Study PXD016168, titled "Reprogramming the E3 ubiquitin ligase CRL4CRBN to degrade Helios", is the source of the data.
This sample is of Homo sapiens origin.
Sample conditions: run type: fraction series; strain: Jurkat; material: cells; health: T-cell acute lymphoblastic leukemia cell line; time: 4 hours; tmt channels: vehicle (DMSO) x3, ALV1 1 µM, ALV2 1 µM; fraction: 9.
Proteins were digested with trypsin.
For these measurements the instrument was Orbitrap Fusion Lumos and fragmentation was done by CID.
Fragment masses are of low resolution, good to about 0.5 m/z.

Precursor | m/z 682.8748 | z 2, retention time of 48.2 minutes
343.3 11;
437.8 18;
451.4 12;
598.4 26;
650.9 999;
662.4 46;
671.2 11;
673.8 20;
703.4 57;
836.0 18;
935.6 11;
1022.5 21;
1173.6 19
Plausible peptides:
#1 [TMT6plex]-LSASDM[Oxidation]LQVR (0.90)
Modified residues: a TMT 6/10/11-plex tag on the N-terminus and oxidation on M6 | Chemical formula: C54[13C]4H102N15[15N]O19S | Share of listed intensity explained: 12% | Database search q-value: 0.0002 | Neutral mass: 1363.735 Da | Order taken from the database: S2-D5, M6-R10
Peak assignments: {"343.3": "b1", "662.4": "y5", "673.8": "prec-H2O²⁺", "703.4": "b5", "1022.5": "y9"}